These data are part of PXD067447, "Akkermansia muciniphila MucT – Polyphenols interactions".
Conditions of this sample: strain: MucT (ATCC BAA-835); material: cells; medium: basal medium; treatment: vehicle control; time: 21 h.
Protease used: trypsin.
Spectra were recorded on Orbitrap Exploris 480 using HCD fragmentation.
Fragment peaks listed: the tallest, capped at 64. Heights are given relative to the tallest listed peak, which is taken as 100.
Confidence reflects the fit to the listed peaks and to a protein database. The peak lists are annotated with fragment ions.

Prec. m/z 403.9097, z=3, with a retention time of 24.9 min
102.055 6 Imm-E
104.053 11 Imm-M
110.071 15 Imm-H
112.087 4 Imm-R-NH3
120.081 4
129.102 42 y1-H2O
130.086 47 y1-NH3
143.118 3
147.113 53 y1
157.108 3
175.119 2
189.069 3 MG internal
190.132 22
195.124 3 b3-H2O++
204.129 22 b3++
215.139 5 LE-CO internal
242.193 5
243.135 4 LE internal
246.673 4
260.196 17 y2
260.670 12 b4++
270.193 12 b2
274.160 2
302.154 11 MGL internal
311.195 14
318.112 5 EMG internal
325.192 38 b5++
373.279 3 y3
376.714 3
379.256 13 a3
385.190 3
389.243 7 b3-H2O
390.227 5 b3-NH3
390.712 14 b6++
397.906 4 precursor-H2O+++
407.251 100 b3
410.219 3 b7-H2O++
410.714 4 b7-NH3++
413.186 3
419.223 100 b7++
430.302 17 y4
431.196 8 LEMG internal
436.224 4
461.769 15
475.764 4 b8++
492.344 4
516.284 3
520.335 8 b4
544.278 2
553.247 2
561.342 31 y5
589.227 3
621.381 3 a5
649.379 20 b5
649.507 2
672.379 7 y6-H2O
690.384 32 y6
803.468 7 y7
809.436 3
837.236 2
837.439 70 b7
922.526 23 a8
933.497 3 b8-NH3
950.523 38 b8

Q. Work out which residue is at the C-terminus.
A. Lysine (K)

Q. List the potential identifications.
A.
1) RLHLEMGLIK (confidence 0.99)

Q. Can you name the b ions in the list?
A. b2, b3, b4, b5, b6, b7 and b8.

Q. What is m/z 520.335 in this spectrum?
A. m/z 520.335 is due to b4, that is, the first 4 residues (RLHL), charge 1+.